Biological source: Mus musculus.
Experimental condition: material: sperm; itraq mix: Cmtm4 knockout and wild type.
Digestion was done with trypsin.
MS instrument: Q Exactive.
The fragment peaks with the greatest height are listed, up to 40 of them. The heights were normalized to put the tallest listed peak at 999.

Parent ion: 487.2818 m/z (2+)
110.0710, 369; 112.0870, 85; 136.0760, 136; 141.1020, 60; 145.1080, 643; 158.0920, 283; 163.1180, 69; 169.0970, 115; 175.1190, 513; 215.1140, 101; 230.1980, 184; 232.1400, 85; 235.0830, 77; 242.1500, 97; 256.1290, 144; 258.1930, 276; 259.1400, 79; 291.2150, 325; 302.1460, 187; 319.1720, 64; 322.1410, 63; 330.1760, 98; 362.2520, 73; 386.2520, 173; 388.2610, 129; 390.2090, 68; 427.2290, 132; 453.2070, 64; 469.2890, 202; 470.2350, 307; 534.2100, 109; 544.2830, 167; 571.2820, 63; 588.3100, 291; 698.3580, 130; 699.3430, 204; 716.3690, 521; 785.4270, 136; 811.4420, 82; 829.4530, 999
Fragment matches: 175.1190 = y1 +R, 232.1400 = y2 +G, 319.1720 = y3 +S, 390.2090 = y4 +A, 588.3100 = y6 +TP, 716.3690 = y7 +Q, 258.1930 = b1 +(itraq4)-L, 386.2520 = b2 +Q, 158.0920 = y1-NH3, 215.1140 = y2-NH3, 302.1460 = y3-NH3, 470.2350 = y5-NH3, 571.2820 = y6-NH3, 698.3580 = y7-H2O, 699.3430 = y7-NH3, 469.2890 = b3-H2O, 230.1980 = a1, 141.1020 = int PA-CO, 169.0970 = int PA, 256.1290 = int PAS, 112.0870 = imm R-NH3, 145.1080 = intact tag
Peptide call: (itraq4)-LQTPASGR
Posterior probability: 0.99
Alternatives: nothing close
Molecular formula: C38[13C]3H72N13[15N]O13
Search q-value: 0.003